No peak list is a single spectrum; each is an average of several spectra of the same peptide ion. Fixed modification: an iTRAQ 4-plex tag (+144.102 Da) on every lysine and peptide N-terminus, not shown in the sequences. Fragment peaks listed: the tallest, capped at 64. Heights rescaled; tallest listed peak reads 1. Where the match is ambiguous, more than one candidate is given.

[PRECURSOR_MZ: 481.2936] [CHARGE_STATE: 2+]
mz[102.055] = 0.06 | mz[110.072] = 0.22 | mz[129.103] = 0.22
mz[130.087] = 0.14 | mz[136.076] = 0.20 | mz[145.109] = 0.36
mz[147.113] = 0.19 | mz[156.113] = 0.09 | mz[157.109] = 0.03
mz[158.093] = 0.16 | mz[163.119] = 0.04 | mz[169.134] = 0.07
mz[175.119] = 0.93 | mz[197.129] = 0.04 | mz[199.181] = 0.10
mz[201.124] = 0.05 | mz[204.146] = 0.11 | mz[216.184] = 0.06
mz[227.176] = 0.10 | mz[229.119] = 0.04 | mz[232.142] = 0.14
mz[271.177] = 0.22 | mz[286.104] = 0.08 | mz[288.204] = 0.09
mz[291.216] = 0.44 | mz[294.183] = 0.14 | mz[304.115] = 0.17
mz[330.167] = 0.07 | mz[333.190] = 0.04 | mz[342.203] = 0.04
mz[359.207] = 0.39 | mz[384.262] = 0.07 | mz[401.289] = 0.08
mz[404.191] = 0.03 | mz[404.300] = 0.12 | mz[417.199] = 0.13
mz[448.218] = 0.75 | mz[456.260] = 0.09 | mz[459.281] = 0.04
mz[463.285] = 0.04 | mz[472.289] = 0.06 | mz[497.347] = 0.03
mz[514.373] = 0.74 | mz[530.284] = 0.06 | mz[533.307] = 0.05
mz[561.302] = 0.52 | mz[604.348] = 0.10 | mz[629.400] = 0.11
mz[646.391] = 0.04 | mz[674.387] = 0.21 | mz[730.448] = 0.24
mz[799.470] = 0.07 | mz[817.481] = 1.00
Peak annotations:
  175.119 y1
  448.218 b3
  514.373 y4
  561.302 b4
  145.109 tag ion
  730.448 y6
  271.177 y2-NH3
  674.387 b5
  158.093 y1-NH3
  232.142 b1
  204.146 a1
  629.400 y5
  199.181 internal LI-CO
  227.176 internal LI
  288.204 y2
  401.289 y3
  384.262 y3-NH3
  330.167 internal TDL
  472.289 prec-H2O^2+
  201.124 internal DL-CO
  533.307 a4
  229.119 internal DL
  333.190 b2
  646.391 a5
  342.203 internal DLI
  157.109 y1-H2O
  497.347 y4-NH3
Proposed peptides: {"STDLILR": "99%"}
Calculated monoisotopic mass: 960.5726 Da
Matched intensity: 56%
Bond coverage: 6 of 6

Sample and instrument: Taxonomy: Plasmodium falciparum. The fragmentation method was HCD.